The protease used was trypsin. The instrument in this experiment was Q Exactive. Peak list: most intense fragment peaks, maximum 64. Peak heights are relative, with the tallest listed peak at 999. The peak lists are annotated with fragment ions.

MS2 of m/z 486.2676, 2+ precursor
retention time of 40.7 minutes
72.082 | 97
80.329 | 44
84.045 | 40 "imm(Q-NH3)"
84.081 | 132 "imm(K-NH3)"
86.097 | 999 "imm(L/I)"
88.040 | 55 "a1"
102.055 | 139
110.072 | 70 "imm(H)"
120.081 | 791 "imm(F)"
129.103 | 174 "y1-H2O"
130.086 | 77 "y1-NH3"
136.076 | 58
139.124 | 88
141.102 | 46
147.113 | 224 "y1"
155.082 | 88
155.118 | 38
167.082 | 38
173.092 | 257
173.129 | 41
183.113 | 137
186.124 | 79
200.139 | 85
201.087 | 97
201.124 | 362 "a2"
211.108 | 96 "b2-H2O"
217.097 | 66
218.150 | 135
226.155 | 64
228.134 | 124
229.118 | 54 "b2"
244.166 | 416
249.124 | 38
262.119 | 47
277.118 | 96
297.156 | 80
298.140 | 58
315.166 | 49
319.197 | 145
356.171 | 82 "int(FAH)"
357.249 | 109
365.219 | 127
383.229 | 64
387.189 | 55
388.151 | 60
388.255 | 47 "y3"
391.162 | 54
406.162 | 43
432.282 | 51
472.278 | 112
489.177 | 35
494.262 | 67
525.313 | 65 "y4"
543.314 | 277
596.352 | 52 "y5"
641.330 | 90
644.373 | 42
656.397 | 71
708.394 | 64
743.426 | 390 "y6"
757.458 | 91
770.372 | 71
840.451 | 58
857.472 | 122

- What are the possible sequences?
  #1 DLFAHLQK: 0.98
Likely also present: LNSIADLPK, 2+, precursor 485.78. Ions: b2 at 228.134, y2 at 244.166, b3 at 315.166, y3 at 357.249, y4 at 472.278, y5 at 543.314, y6 at 656.397, y8 at 857.472